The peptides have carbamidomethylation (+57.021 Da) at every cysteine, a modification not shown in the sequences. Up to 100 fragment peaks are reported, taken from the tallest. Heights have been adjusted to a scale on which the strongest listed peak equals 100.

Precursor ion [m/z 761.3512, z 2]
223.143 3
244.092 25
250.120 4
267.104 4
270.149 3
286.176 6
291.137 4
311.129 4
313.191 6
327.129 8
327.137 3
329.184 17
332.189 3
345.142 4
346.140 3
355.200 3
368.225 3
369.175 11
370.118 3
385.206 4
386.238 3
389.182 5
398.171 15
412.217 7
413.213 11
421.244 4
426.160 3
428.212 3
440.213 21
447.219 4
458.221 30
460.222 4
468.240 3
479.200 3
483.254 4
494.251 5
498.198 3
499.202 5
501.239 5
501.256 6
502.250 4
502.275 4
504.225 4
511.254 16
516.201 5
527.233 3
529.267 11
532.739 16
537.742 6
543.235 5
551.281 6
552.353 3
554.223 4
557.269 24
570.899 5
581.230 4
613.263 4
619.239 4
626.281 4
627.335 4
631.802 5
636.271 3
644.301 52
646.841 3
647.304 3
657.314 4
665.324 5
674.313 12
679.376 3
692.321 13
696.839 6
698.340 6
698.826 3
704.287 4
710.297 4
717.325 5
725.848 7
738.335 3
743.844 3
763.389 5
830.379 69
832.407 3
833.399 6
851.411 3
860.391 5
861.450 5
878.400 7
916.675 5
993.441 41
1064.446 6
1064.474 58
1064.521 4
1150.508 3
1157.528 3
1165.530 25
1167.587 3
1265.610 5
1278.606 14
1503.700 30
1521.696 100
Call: AGDLTAYWSGSHEK (99%)
Mods: none | Elemental formula: C67H96N18O23 | Calculated mass: 1520.6896 Da | Explained intensity: 61% | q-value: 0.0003 | Protein match: Cytochrome c1 (CCNA_00507, A0A0H3C704) | Protein positions: 187-200 | Organism: Caulobacter vibrioides | Observed mass: 1520.688 Da | Peptide ends: one end was not made by the enzyme | Residues whose order the peaks leave open: G2-D3, G10-S11, H12-K14
Labelled peaks:
b3: 244.09
internal-LTA: 286.18
y3: 413.21
b5-H2O: 440.21
b5: 458.22
b6-H2O: 511.25
b6: 529.27
y9^2+: 532.74
y5: 557.27
y6-H2O: 626.28
y6: 644.30
b7-H2O: 674.31
b7: 692.32
y13-NH3^2+: 717.33
y13^2+: 725.85
y7: 830.38
b8-H2O: 860.39
b8: 878.40
y8: 993.44
y9: 1064.47
y10: 1165.53
y11: 1278.61
precursor: 1521.70

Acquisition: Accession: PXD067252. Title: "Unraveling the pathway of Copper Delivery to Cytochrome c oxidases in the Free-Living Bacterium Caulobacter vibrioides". The sample derives from Caulobacter vibrioides NA1000. The sample: strain: NA1000; material: whole cells. The protease used was trypsin. The mass spectrometer used for acquisition was timsTOF Pro.